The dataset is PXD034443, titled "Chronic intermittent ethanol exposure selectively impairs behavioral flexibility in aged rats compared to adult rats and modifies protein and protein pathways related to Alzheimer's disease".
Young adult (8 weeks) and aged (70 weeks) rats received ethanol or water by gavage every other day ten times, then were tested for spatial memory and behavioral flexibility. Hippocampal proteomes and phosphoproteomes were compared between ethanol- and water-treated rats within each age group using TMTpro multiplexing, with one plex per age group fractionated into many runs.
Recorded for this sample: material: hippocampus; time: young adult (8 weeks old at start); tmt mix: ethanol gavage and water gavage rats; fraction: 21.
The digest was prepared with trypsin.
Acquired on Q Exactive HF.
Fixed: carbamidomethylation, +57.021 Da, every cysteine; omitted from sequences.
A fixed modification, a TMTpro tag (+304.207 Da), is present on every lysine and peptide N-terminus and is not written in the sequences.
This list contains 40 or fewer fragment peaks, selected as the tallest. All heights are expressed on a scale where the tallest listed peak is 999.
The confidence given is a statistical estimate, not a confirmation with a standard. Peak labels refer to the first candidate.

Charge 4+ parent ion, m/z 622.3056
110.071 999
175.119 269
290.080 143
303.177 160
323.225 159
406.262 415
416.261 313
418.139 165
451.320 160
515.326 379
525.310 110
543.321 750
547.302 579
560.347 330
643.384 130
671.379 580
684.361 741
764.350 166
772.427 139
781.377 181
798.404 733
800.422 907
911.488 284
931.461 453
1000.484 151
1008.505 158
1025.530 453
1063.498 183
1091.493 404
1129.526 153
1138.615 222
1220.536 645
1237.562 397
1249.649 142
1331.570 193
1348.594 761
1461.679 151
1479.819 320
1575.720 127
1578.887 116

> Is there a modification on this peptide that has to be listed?
No, none to report.

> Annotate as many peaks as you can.
175.119: y1 +R, 303.177: y2 +Q, 416.261: y3 +I, 547.302: y4 +M, 684.361: y5 +H, 798.404: y6 +N, 911.488: y7 +I, 1025.530: y8 +N, 1138.615: y9 +L, 406.262: b1 +T, 543.321: b2 +H, 671.379: b3 +Q, 800.422: b4 +E, 931.461: b5 +M, 1091.493: b6 +C, 1220.536: b7 +E, 1348.594: b8 +Q, 1461.679: b9 +L, 1575.720: b10 +N, 781.377: y6-17, 1008.505: y8-17, 1249.649: y10-17, 525.310: b2-18, 1331.570: b8-17, 515.326: a2, 643.384: a3, 772.427: a4, 1063.498: a6, 290.080: CE internal, 418.139: CEQ internal, 110.071: immonium H

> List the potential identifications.
THQEMCEQLNINHMIQR [confident, 99%]

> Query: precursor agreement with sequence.
The error is -0.6 ppm, given a calculated m/z of 622.3060.

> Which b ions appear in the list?
b1, b2, b3, b4, b5, b6, b7, b8, b9 and b10.

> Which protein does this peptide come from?
Ubiquitin conjugation factor E4 A (Ube4a, Q6P7A2), residues 74 to 90.

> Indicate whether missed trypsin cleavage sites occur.
No missed sites.